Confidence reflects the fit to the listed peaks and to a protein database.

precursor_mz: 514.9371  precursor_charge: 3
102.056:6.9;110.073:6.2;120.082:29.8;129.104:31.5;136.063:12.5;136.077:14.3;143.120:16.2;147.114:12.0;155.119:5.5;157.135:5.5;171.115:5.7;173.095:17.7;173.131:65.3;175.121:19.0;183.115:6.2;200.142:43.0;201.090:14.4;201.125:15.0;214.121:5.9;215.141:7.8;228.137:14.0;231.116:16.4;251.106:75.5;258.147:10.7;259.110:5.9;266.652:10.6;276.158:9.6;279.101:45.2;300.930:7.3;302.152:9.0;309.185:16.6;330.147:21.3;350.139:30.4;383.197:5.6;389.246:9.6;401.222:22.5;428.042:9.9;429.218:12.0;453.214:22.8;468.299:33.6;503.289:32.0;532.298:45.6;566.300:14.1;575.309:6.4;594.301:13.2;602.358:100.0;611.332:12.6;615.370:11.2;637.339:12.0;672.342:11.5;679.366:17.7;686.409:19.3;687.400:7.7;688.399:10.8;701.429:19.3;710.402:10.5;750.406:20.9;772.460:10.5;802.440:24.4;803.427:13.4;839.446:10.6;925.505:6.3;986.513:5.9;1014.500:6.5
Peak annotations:
  102.056 imm. E
  120.082 imm. F
  136.077 imm. Y
  173.095 a2
  175.121 y1
  201.090 b2
  383.197 b4-H2O
  453.214 y3
  566.300 y4
  637.339 y5
  1014.500 y8
Potential peptides: {"AESLKEFTAIYDR": "highly likely, 90%"}
Modifications: none
Chemical formula: C69H107N17O23
Precursor mass error: +10.9 ppm
Intensity explained: 14%
Cleavages seen: 6 of 12
Precursor neutral mass: 1541.789 Da
Residues whose order the peaks leave open: A1-E2, S3-K5, E6-T8, Y11-D12
Likely interfering peptide: SIGVSNFEVAHLDR [z=3] - b2 201.125, b3 258.147, y5 611.332, y6 710.402, y7 839.446, y8 986.513

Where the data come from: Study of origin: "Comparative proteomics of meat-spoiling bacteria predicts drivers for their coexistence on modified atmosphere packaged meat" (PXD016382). Conditions of this sample: material: bacterial cells; medium: meat simulation medium; time: exponential growth phase. The digest was prepared with trypsin. MS instrument: Q Exactive HF-X | fragmentation: HCD.